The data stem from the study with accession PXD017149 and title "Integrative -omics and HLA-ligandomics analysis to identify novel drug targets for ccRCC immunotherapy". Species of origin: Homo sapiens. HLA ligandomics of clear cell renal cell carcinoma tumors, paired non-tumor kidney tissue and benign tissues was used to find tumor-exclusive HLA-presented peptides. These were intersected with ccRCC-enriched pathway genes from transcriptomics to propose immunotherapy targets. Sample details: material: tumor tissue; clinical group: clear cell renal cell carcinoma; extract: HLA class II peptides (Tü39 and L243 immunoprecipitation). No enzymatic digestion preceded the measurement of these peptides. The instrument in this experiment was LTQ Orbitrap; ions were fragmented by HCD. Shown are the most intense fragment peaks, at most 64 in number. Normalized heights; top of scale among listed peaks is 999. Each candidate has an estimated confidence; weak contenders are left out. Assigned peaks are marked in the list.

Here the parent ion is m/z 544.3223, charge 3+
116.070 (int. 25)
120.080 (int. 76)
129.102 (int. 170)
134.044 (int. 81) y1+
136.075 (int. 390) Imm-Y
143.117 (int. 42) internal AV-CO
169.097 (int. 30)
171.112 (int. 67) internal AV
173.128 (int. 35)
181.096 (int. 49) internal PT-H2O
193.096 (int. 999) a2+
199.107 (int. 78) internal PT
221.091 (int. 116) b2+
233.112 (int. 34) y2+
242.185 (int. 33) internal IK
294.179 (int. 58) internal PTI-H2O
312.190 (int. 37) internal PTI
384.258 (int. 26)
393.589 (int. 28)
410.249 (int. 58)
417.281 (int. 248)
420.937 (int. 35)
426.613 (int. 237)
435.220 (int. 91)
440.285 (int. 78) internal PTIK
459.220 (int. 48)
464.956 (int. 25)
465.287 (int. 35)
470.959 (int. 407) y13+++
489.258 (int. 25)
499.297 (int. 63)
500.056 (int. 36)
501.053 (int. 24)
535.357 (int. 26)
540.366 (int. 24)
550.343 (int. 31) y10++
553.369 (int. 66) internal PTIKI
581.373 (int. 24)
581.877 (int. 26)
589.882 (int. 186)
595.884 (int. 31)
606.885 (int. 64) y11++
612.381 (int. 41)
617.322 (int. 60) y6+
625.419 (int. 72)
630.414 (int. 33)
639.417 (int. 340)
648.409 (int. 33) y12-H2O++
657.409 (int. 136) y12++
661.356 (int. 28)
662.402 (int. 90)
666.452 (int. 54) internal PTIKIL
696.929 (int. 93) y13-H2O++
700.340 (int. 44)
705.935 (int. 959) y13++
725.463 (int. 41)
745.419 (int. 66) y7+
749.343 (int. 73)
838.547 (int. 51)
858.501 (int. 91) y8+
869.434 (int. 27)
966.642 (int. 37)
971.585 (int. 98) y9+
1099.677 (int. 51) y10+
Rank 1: GYPTIKILKKGQAVD - 99%
Molecular formula: C75H127N19O21
Monoisotopic mass: 1629.9454 Da
Mass error: -0.2 ppm
Share of listed intensity explained: 63%
Cleavages seen: 10 of 14
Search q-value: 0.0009
Source protein: Protein disulfide-isomerase A4 (PDIA4, P13667)
Residues: 136-150
Protein's organism: Homo sapiens